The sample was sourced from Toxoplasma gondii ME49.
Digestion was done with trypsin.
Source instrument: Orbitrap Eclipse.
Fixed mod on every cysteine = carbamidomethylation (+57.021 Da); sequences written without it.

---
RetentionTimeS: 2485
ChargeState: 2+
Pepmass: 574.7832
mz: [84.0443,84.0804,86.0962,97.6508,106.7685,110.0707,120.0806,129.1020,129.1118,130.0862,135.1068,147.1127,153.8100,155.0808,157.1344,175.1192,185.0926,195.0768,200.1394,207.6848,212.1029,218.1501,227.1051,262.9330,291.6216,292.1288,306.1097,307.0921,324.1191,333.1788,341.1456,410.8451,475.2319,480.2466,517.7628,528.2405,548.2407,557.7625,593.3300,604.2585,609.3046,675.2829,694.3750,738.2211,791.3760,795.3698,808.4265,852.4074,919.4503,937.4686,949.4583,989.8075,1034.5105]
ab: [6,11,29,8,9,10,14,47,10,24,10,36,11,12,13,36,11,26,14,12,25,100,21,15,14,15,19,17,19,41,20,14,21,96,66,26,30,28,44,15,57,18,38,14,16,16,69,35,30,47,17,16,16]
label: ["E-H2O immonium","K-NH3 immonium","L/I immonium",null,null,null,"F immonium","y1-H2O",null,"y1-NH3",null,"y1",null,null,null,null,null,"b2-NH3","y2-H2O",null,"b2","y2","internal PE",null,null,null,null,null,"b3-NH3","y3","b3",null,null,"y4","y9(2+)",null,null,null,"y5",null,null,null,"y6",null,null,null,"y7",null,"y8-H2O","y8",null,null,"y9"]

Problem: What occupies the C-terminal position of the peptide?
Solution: K, lysine.

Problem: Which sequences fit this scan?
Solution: NPENTIFDAK (near certain)

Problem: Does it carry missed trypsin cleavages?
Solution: The peptide contains none.

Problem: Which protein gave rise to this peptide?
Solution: Heat shock protein HSP70 (HSP70, A0A125YXI9), residues 62 to 71.